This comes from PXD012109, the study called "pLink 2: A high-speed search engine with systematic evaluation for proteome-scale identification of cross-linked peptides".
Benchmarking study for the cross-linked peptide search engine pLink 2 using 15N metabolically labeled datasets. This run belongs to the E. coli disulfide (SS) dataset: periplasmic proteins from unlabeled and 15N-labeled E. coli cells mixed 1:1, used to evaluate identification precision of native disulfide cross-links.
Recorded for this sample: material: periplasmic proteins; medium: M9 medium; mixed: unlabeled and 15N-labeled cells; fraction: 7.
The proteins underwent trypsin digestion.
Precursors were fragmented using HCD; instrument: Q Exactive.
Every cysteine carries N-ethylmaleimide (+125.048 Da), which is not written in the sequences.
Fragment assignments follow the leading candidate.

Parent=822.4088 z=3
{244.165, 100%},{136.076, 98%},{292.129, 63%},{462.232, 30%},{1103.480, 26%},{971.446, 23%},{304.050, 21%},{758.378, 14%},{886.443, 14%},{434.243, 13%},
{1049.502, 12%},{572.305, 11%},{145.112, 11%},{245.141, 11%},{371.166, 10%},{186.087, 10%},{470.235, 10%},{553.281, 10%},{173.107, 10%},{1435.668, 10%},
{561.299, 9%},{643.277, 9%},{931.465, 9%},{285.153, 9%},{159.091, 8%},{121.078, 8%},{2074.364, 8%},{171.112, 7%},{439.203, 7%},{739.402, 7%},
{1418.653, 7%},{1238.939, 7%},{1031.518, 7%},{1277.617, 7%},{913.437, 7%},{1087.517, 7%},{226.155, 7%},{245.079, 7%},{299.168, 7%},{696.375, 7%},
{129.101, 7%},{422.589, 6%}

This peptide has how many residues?
Its length is 23 residues.

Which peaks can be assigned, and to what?
244.165 = y2 +PK; 572.305 = y5 +DNV; 758.378 = y6 +W; 886.443 = y7 +Q; 1049.502 = y8 +Y; 1277.617 = y10 +DL; 1435.668 = y12 +GT; 292.129 = b3 +AGY; 462.232 = b5 +VA; 561.299 = b6 +V; 931.465 = b10; 129.101 = y1-H2O; 226.155 = y2-H2O; 1418.653 = y12-NH3; 913.437 = b10-H2O; 171.112 = internal VA; 186.087 = internal GQ; 285.153 = internal VGQ; 371.166 = internal GQNA; 136.076 = imm(Y); 159.091 = imm(W)

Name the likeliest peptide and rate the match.
* AGYVAVGQNAVGTDLYQWDNVPK	99%